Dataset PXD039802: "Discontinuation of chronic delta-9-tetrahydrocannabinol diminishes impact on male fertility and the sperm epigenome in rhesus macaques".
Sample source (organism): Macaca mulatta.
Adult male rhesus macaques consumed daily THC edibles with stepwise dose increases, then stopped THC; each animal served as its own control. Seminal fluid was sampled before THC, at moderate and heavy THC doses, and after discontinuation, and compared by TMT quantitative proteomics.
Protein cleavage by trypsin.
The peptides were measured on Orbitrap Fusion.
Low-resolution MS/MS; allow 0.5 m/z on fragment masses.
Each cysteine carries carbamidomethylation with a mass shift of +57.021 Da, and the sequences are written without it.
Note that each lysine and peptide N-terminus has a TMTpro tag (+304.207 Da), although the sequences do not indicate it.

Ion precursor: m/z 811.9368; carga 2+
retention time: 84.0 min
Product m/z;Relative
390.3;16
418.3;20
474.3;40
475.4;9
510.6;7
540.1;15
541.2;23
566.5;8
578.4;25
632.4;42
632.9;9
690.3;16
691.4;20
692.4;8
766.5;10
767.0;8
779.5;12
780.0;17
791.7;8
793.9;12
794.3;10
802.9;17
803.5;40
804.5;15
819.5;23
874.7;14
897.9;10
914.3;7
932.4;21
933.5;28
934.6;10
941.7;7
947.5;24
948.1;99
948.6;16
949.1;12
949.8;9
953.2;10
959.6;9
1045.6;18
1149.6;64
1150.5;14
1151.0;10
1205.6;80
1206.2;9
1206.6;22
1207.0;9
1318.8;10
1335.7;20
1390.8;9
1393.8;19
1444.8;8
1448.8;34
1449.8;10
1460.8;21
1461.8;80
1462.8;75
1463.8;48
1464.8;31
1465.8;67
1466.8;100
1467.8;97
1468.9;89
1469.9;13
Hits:
- LCLQNSEWLR (secure)
Chemical formula: C65[13C]7H116N18[15N]2O20S
Calculated monoisotopic mass: 1621.8571 Da
Error: +1.2 ppm
Share of listed intensity explained: 30%
Backbone bonds with an ion: 8 of 9
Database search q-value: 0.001
Observed mass: 1621.859 Da
Termini: one end was not made by the enzyme
Residues the ladder does not order: S6-E7
Assignments: 1205.6 is y9, 1149.6 is b7, 474.3 is y3, 1448.8 is b9, 933.5 is b5, 578.4 is b2, 819.5 is b4, 932.4 is y7, 418.3 is b1, 691.4 is b3, 1335.7 is b8, 1045.6 is y8, 802.9 is p-H2O++, 390.3 is a1, 690.3 is y5, 1150.5 is b7 13C, 1449.8 is b9 13C, 934.6 is b5 13C, 475.4 is y3 13C, 791.7 is a4, 692.4 is b3 13C